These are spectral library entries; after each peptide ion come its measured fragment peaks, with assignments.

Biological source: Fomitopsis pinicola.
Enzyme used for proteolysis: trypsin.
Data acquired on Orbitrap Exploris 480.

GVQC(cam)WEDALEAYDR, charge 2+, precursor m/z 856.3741
120.0804	11	?
129.1025	16	a2
157.0971	7	b2
159.0914	6	immonium W
175.1191	11	y1
215.1845	5	?
226.5507	100	?
285.1559	5	b3
386.2140	8	?
501.8626	4	?
524.2473	6	y4
677.3541	8	?
766.3743	7	y6
837.4118	9	y7
952.4453	7	y8
1014.4409	5	?
1081.4849	12	y9
1112.5050	7	?
1267.5563	16	y10
1428.6101	11	?
1429.5652	5	?
1631.6001	6	?
How sure: 0.99

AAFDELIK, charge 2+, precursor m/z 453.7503
120.0808	100	immonium F
129.1026	14	y1-18
130.0864	13	y1-17
143.0815	53	b2
143.1183	4	?
147.1128	30	y1
149.5862	4	?
159.0918	4	?
175.1192	4	?
187.0728	3	?
187.1085	3	?
187.1441	32	?
191.1184	10	internal-AF-28
197.1284	8	?
215.1397	6	internal-EL-28
219.1128	4	internal-AF
226.5248	4	?
226.5510	58	?
235.1076	5	internal-FD-28
243.1358	6	internal-EL
245.0777	11	internal-DE
260.1961	25	y2
263.1014	19	internal-FD
327.3005	3	?
334.1400	5	internal-AFD
358.1592	22	internal-DEL
373.2823	12	y3
382.7158	6	y6(2+)
392.1454	38	internal-FDE
471.2457	6	internal-DELI
477.2350	7	?
484.3112	8	y4-18
502.3196	16	y4
505.2302	34	internal-FDEL
564.3453	9	?
576.2646	5	?
617.3501	47	y5
666.3203	6	?
693.3896	19	?
764.4181	64	y6
835.4515	15	y7
How sure: 0.99

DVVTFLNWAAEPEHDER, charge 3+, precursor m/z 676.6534
120.0806	42	immonium F
129.1019	14	?
130.0647	19	?
136.0755	12	?
137.9121	8	?
157.0977	10	?
159.0914	13	immonium W
167.5980	7	?
169.0978	9	?
175.1188	21	y1
187.1074	100	a2
215.1018	49	b2
221.1304	13	?
226.5411	100	?
304.1627	17	y2
314.1708	9	b3
361.2002	11	?
385.4950	9	?
643.5257	10	?
741.4713	10	?
755.2290	10	?
782.3436	58	y6
900.4061	11	?
911.3738	12	y7
982.4226	32	y8
997.4416	13	?
1053.4608	37	y9
1239.5215	20	?
How sure: 0.99